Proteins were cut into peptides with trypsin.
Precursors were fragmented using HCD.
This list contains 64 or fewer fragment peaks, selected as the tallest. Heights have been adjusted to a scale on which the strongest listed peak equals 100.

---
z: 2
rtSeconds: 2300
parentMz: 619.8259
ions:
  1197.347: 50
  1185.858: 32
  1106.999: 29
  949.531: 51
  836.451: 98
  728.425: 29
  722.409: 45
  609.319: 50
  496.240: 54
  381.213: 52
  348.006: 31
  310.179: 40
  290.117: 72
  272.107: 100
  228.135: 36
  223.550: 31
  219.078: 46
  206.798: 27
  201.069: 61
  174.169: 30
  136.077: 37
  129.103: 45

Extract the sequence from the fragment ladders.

Precursor at m/z 619.8259 and 2+, hence neutral mass 1237.637 Da.

The y-ion series, read from the C-terminus, with a start of 19.018 (water plus a proton):
y2 310.179: +291.161 = a gap, perhaps K + Y
y3 381.213: +71.034 = A
y4 496.240: +115.027 = D
y5 609.319: +113.079 = L/I
y6 722.409: +113.090 = L/I
y7 836.451: +114.042 = N
y8 949.531: +113.080 = L/I
Subtracting the last y ion from MH+: 289.11 = unidentified residues

b series, read from the N-terminus, starting from a proton (1.007):
b2 219.078: +218.071 = a gap, perhaps A + M(+15.99), or M + S
b3 290.117: +71.039 = A

Putting the steps together: (218.071 Da)ALNLLDA(291.161 Da). This is not a full sequence. Each L may be isoleucine.

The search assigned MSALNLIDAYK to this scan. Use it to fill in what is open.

- MS: calculated 218.073, observed 218.071
- YK: calculated 291.158, observed 291.161
The peptide's calculated mass is 1237.638 Da.

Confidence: near certain
Interpreted peaks: 272.107 -> b3-H2O, 836.451 -> y7, 290.117 -> b3, 201.069 -> b2-H2O, 496.240 -> y4, 381.213 -> y3, 949.531 -> y8, 609.319 -> y5, 219.078 -> b2, 129.103 -> y1-H2O, 722.409 -> y6, 310.179 -> y2, 136.077 -> imm(Y), 228.135 -> LN internal